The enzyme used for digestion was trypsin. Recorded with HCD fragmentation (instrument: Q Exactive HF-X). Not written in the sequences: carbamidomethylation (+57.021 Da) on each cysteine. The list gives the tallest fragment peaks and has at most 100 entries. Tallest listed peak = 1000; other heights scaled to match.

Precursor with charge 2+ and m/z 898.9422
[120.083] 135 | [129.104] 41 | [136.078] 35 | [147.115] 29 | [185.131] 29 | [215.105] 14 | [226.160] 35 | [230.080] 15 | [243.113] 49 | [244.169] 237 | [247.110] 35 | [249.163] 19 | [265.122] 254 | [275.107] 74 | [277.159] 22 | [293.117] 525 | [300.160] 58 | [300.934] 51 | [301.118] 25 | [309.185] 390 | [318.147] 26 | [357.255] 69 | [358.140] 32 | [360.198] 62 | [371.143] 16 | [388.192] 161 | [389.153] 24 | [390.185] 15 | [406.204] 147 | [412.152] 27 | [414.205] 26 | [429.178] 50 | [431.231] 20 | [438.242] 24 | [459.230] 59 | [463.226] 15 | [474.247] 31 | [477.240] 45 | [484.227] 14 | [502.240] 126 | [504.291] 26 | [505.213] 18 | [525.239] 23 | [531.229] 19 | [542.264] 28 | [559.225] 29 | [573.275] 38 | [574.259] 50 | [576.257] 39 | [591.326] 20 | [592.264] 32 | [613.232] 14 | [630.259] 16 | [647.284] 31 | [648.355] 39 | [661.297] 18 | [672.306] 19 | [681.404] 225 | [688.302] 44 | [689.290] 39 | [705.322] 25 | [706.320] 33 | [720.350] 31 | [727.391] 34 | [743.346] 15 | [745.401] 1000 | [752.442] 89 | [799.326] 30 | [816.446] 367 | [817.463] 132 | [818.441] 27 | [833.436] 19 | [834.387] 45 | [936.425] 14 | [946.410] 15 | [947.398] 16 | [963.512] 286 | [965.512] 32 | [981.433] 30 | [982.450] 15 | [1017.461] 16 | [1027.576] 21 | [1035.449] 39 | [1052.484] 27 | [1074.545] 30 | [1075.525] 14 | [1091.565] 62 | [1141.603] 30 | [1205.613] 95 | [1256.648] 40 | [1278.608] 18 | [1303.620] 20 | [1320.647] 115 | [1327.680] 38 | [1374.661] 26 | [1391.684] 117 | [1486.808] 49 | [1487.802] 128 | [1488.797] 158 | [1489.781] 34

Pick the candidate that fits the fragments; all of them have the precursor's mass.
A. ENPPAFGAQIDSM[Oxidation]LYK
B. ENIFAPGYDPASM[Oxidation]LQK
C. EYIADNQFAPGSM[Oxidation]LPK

C
b and y ion matches: 1 for A, 1 for B and 17 for C.

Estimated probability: 99%
Peak annotations:
ion	m/z
y1 +K	147.115
y2 +P	244.169
y3 +L	357.255
y4 +M[Oxidation]	504.291
y5 +S	591.326
y6 +G	648.355
y7 +P	745.401
y8 +A	816.446
y9 +F	963.512
y10 +Q	1091.565
y11 +N	1205.613
y12 +D	1320.647
y13 +A	1391.684
b2 +EY	293.117
b3 +I	406.204
b4 +A	477.240
b5 +D	592.264
b6 +N	706.320
b8 +QF	981.433
b9 +A	1052.484
y1-H2O	129.104
y2-H2O	226.160
y7-CH4SO	681.404
y7-H2O	727.391
y8-CH4SO	752.442
y10-CH4SO	1027.576
y10-NH3	1074.545
y12-CH4SO	1256.648
y12-NH3	1303.620
y13-CH4SO	1327.680
y13-NH3	1374.661
b2-H2O	275.107
b3-H2O	388.192
b4-H2O	459.230
b5-H2O	574.259
b6-H2O	688.302
b6-NH3	689.290
b9-NH3	1035.449
a2	265.122
int IA	185.131
int DN	230.080
int NQ	243.113
int YI-CO	249.163
int YI	277.159
int IAD	300.160
int ADN	301.118
int DNQ	358.140
int PGSM[Oxidation]	389.153
int NQF	390.185
int IADN	414.205
int ADNQ	429.178
int YIAD	463.226
int PGSM[Oxidation]L	502.240
int DNQF	505.213
immonium F	120.083
immonium Y	136.078